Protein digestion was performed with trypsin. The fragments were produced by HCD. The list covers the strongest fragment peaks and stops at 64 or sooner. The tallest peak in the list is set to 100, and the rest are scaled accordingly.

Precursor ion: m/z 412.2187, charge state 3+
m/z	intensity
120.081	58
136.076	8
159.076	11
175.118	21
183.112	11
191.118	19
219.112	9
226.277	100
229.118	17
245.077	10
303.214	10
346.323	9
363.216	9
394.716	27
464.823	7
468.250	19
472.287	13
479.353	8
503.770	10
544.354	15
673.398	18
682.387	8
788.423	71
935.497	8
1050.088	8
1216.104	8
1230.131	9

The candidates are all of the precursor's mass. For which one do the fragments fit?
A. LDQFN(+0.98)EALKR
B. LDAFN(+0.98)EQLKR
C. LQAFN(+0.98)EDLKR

It is B, LDAFN(+0.98)EQLKR. b and y ions matched in the spectrum: 4 for A, 10 for B and 2 for C.

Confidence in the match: very strong, 99%
Peak annotations: 175.118 y1; 303.214 y2; 544.354 y4; 673.398 y5; 788.423 y6; 394.716 y6++; 935.497 y7; 468.250 y7++; 503.770 y8++; 229.118 b2; 191.118 internal-AF-CO; 219.112 internal-AF; 245.077 internal-N(+0.98)E; 120.081 imm F